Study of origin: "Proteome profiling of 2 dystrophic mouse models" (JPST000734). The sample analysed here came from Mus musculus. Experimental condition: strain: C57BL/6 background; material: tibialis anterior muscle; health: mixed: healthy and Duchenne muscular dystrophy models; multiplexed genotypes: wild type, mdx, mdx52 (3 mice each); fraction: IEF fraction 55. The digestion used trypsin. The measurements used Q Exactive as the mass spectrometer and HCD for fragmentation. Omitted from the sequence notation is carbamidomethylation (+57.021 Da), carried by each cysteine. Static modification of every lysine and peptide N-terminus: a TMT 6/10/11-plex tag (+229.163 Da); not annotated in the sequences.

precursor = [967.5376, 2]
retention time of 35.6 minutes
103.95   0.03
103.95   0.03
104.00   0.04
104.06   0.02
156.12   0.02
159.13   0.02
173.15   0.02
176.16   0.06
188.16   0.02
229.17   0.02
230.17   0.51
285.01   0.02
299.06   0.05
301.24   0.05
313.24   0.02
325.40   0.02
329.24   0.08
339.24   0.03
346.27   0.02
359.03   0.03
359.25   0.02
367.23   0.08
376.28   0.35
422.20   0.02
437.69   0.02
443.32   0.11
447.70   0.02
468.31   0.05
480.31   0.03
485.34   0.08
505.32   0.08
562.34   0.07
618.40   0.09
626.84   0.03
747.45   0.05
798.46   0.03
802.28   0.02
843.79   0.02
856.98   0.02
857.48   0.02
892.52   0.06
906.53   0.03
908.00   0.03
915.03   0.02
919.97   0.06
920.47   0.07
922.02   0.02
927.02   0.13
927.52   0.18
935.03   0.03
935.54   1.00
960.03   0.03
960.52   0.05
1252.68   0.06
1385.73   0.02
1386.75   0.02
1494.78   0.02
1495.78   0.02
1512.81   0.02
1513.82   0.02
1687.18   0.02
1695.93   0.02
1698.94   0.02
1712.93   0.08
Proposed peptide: VRPSEEM[+15.9949]IELEK
Certainty: 99%
Lower-ranked matches: nothing close
Precursor mass error: +0.5 ppm
Explained intensity: 57%
Bond coverage: 7 of 11
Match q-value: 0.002
From protein: PALM2-AKAP2 fusion protein (Pakap, O54931)
Protein's organism: Mus musculus
Observed mass: 1933.061 Da
Matched peaks: parent-CH4SO 2+ 935.54, cleaved tag 230.17, y1 376.28, y3 618.40, y2 505.32, b2 485.34, b1 329.24, b9-CH4SO 1252.68, b2-NH3 468.31, a1 301.24, y4 747.45, b5 798.46, y10-CH4SO 1385.73, y1-NH3 359.25